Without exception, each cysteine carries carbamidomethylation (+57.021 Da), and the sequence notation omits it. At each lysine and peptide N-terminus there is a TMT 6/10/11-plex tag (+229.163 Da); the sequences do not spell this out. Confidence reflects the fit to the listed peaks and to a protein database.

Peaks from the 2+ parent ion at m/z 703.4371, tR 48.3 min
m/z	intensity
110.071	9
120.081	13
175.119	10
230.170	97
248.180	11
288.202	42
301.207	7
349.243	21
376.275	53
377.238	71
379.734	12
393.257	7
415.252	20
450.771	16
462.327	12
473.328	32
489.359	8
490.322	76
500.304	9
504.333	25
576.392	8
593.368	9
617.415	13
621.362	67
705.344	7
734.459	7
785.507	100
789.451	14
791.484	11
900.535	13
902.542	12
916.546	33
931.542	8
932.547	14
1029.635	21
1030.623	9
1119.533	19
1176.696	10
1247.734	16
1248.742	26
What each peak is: 376.275 = y1, 504.333 = y2, 617.415 = y3, 785.507 = y5, 393.257 = y5++, 916.546 = y6, 1029.635 = y7, 377.238 = b1, 490.322 = b2, 621.362 = b3, 789.451 = b5, 902.542 = b6, 349.243 = a1, 462.327 = a2, 593.368 = a3, 120.081 = imm. F, 230.170 = whole tag
Candidates, best first:
1. FIMPAIQK (confidence 99%)
Modified residues: only the fixed ones; Elemental formula: C61[13C]8H114N12[15N]2O14S; Monoisotopic mass: 1404.8569 Da; Precursor mass error: +2.0 ppm; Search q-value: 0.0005; Measured neutral mass: 1404.860 Da

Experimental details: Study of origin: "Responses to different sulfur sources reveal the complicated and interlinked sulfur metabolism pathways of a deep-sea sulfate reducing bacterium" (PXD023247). The sample material stems from Oceanidesulfovibrio marinus. Conditions of this sample: run type: fraction series; strain: CS1; material: cells. For digestion, trypsin was used. Acquired on Q Exactive Plus with HCD.